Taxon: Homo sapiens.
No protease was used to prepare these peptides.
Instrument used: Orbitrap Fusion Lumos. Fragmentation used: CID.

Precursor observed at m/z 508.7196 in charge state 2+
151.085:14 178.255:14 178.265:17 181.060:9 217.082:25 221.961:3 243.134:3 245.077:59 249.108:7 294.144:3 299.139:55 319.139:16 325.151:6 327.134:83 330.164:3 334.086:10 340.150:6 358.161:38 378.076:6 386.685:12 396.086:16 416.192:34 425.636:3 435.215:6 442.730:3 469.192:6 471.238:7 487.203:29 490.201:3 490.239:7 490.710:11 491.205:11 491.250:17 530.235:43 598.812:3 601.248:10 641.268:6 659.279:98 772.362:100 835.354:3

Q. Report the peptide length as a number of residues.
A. The peptide is 8 residues long.

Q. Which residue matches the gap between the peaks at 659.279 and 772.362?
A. That is a gap of 113.083, so it matches leucine or isoleucine (L/I) (residue mass 113.084).

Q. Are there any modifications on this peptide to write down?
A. No reportable modification.

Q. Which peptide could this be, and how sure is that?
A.
1. DEIENPHY (0.99)

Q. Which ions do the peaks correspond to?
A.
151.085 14 n/a
178.255 14 n/a
178.265 17 n/a
181.060 9 n/a
217.082 25 a2
221.961 3 n/a
243.134 3 internal-EI
245.077 59 b2
249.108 7 n/a
294.144 3 n/a
299.139 55 n/a
319.139 16 y2
325.151 6 n/a
327.134 83 n/a
330.164 3 a3
334.086 10 n/a
340.150 6 b3-H2O
358.161 38 b3
378.076 6 n/a
386.685 12 y6^2+
396.086 16 n/a
416.192 34 y3
425.636 3 n/a
435.215 6 n/a
442.730 3 n/a
469.192 6 b4-H2O
471.238 7 n/a
487.203 29 b4
490.201 3 n/a
490.239 7 n/a
490.710 11 n/a
491.205 11 n/a
491.250 17 n/a
530.235 43 y4
598.812 3 n/a
601.248 10 b5
641.268 6 y5-H2O
659.279 98 y5
772.362 100 y6
835.354 3 b7

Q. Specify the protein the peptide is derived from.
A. Fibronectin type-III domain-containing protein 3A (FNDC3A, Q9Y2H6), residues 865 to 872.

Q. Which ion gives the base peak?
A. m/z 772.362 = y6; the last 6 residues (IENPHY), charge 1+.

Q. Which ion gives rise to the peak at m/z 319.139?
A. The peak at m/z 319.139 comes from y2, that is, the last 2 residues (HY), charge 1+.

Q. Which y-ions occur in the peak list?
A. y2, y3, y4, y5 and y6.